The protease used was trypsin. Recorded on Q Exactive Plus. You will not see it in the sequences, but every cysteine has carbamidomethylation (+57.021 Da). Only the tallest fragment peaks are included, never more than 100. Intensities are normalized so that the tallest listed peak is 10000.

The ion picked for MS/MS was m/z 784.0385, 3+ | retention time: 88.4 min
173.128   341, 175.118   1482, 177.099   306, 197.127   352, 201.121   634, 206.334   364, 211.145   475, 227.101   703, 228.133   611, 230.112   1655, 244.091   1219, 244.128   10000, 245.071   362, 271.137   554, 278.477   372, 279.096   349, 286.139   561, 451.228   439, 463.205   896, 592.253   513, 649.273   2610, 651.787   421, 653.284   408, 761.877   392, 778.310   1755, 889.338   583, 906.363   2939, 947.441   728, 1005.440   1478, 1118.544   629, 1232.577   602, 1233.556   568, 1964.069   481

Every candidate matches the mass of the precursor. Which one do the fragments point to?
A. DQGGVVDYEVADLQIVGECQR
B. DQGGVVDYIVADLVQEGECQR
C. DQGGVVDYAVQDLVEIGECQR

B, namely DQGGVVDYIVADLVQEGECQR.

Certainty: 99%
Fragment ions:
175.118,y(1)
463.205,y(3)
592.253,y(4)
649.273,y(5)
778.310,y(6)
906.363,y(7)
1005.440,y(8)
1118.544,y(9)
1233.556,y(10)
244.091,b(2)
947.441,b(9)
1232.577,b(12)
889.338,y(7)-NH3
653.284,b(7)-H2O
228.133,internal-VQ
279.096,internal-DY
286.139,internal-VAD